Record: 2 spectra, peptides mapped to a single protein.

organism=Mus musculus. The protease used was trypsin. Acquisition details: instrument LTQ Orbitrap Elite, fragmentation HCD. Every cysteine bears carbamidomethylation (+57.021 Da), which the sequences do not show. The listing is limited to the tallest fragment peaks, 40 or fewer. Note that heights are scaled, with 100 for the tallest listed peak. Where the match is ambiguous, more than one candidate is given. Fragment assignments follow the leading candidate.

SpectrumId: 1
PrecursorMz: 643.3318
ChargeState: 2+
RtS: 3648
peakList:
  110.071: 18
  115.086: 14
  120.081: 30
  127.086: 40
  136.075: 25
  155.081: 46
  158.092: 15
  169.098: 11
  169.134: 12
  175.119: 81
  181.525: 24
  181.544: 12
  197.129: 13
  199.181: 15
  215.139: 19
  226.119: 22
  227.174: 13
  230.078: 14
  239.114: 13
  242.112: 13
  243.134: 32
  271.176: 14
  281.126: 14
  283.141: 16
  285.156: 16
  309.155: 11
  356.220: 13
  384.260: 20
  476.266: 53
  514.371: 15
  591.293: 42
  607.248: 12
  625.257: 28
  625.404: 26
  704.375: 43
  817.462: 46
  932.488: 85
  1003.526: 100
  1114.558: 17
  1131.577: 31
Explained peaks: {"y1": 175.119, "y4": 476.266, "y5": 591.293, "y6": 704.375, "y7": 817.462, "y8": 932.488, "y9": 1003.526, "y10": 1131.577, "b2": 155.081, "b3": 283.141, "y1-NH3": 158.092, "y10-NH3": 1114.558, "a2": 127.086, "LI-CO internal": 199.181, "PQ internal": 226.119, "LI internal": 227.174}
Possible identities: {"GPQADLIDAVMR": "firm"}

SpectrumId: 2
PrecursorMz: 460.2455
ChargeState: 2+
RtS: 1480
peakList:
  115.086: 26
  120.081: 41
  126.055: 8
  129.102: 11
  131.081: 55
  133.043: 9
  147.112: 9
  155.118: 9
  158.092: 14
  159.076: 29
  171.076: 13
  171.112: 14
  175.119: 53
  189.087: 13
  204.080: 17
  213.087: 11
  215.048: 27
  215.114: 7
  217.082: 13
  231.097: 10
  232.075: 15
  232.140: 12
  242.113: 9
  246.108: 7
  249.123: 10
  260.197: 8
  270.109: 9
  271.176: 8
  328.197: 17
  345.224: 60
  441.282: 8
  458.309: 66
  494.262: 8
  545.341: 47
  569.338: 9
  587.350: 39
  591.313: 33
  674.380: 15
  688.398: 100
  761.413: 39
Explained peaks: {"y1": 175.119, "y2": 232.140, "y3": 345.224, "y4": 458.309, "y5": 545.341, "y6": 674.380, "y7": 761.413, "b2": 159.076, "b3": 246.108, "y1-NH3": 158.092, "y2-NH3": 215.114, "y3-NH3": 328.197, "y4-NH3": 441.282, "a2": 131.081, "LG internal": 171.112, "SE-CO internal": 189.087, "SE internal": 217.082}
Possible identities: {"SASESILGR": "firm"}

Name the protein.
Protein mono-ADP-ribosyltransferase PARP9 (Parp9, Q8CAS9).

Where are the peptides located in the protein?
SASESILGR (292-300), GPQADLIDAVMR (596-607).

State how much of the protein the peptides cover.
21 out of 866 residues (2%).